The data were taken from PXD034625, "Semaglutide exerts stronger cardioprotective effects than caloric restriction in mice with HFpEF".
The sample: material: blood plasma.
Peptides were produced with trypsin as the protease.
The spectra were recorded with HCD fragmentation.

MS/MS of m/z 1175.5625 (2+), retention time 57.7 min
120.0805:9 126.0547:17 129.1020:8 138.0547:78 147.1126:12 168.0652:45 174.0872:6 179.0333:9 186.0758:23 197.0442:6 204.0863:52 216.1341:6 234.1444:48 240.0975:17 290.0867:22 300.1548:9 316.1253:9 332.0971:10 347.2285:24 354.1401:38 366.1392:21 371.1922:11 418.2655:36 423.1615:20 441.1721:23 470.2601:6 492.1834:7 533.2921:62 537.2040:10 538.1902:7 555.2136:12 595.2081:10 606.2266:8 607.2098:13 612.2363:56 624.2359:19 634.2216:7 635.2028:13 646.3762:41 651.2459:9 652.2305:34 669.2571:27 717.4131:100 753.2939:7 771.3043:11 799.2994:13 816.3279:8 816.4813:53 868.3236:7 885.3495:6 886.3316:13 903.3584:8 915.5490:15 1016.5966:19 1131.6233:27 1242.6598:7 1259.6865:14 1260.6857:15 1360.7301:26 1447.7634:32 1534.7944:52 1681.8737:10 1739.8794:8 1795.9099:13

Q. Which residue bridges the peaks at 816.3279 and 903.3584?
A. gap=87.0305; residue=serine (S); residue mass=87.0320

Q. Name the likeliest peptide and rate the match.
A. (pyro)-QQNSNGGFSSTQDTVVALDALSK
Estimated probability: 99%

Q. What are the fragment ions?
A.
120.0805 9 imm F
126.0547 17 n/a
129.1020 8 y1-H2O
138.0547 78 n/a
147.1126 12 y1
168.0652 45 n/a
174.0872 6 n/a
179.0333 9 n/a
186.0758 23 n/a
197.0442 6 n/a
204.0863 52 n/a
216.1341 6 y2-H2O
234.1444 48 y2
240.0975 17 b2
290.0867 22 n/a
300.1548 9 internal ALD
316.1253 9 internal NSN
332.0971 10 n/a
347.2285 24 y3
354.1401 38 b3
366.1392 21 n/a
371.1922 11 internal ALDA
418.2655 36 y4
423.1615 20 b4-H2O
441.1721 23 b4
470.2601 6 n/a
492.1834 7 n/a
533.2921 62 y5
537.2040 10 b5-H2O
538.1902 7 b5-NH3
555.2136 12 b5
595.2081 10 b6-NH3
606.2266 8 n/a
607.2098 13 n/a
612.2363 56 b6
624.2359 19 n/a
634.2216 7 n/a
635.2028 13 n/a
646.3762 41 y6
651.2459 9 b7-H2O
652.2305 34 b7-NH3
669.2571 27 b7
717.4131 100 y7
753.2939 7 n/a
771.3043 11 n/a
799.2994 13 b8-NH3
816.3279 8 b8
816.4813 53 y8
868.3236 7 n/a
885.3495 6 b9-H2O
886.3316 13 b9-NH3
903.3584 8 b9
915.5490 15 y9
1016.5966 19 y10
1131.6233 27 y11
1242.6598 7 y12-NH3
1259.6865 14 y12
1260.6857 15 y12 isotope
1360.7301 26 y13
1447.7634 32 y14
1534.7944 52 y15
1681.8737 10 y16
1739.8794 8 n/a
1795.9099 13 y18

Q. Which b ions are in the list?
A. b2, b3, b4, b5, b6, b7, b8 and b9.

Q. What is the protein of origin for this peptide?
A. Murinoglobulin-1 (Mug1, P28665), residues 1243 to 1265; the same sequence is also encoded elsewhere (other genes: 2).

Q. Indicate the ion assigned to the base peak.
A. m/z 717.4131 corresponds to y7, i.e. the last 7 residues (ALDALSK), charge 1+.

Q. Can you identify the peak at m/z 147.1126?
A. At m/z 147.1126 the ion is y1, which denotes the last residue (K), charge 1+.